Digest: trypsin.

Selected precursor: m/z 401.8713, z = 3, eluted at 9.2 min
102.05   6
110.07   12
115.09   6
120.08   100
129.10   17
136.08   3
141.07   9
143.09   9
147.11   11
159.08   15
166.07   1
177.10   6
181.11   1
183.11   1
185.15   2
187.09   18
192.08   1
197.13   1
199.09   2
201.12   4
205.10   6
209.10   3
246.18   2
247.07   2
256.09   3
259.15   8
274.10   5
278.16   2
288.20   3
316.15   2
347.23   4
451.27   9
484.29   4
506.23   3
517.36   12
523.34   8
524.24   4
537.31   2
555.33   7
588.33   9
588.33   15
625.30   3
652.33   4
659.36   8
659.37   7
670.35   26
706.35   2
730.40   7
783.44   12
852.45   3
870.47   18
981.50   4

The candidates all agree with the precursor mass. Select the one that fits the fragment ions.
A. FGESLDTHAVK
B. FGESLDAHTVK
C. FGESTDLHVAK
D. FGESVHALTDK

FGESLDAHTVK, candidate B. The number of matched b and y ions is 7 for A, 9 for B, 4 for C and 4 for D.

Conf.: 0.99
Fragment matches: imm. F (120.08); y6 (670.35); y8 (870.47); b2-H2O (187.09); y7 (783.44); imm. H (110.07); y1 (147.11); y5 (555.33); imm. E (102.05); b2 (205.10); a2 (177.10); int GES (274.10); int SL (201.12); y9-H2O (981.50); y3 (347.23); y4 (484.29); y6-H2O (652.33); int AH (209.10); int GES-H2O (256.09); y8-H2O (852.45); int SLD (316.15); y5++ (278.16); int SL-H2O (183.11); int AH-CO (181.11)